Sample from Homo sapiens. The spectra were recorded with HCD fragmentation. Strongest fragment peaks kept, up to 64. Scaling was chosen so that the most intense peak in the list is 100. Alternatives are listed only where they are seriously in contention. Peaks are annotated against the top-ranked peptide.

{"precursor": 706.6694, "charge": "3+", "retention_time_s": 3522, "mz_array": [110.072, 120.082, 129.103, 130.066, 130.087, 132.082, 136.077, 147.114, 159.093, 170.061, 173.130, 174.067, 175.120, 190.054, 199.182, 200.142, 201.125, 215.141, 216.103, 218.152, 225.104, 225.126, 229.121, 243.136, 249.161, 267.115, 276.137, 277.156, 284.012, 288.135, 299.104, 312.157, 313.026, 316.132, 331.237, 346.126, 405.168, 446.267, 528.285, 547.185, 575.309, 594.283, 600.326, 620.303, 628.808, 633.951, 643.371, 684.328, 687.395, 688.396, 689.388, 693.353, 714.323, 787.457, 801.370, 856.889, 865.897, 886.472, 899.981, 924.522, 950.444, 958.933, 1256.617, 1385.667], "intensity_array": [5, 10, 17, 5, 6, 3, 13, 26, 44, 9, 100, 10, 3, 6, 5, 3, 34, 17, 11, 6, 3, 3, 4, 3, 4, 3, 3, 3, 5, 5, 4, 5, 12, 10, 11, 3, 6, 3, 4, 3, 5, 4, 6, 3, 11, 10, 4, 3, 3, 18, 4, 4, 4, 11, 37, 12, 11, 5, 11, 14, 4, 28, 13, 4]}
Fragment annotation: 147.114 = y1 +K, 218.152 = y2 +A, 331.237 = y3 +I, 446.267 = y4 +D, 575.309 = y5 +E, 688.396 = y6 +L, 787.457 = y7 +V, 924.522 = y8 +H, 201.125 = b2 +TV, 129.103 = y1-H2O, 130.087 = y1-NH3, 200.142 = y2-H2O, 950.444 = y15-H2O²⁺, 714.323 = b6-H2O, 173.130 = a2, 215.141 = int. LE-CO, 225.126 = int. LE-H2O, 229.121 = int. DI, 243.136 = int. LE, 288.135 = int. WE-CO, 316.132 = int. WE, 346.126 = int. ESE, 110.072 = imm H, 159.093 = imm W
Best candidate: TVWESEEWM[+15.9949]HVLEDIAK 0.98
Mods: oxidation on M9
Elemental formula: C95H140N22O31S
Calculated mass: 2116.9776 Da
Precursor error: +4.2 ppm
Explained intensity: 54%
Bonds covered: 9 of 16
Protein match: COMM domain-containing protein 8 (COMMD8, Q9NX08)
Taxon: Homo sapiens
Precursor neutral mass: 2116.986 Da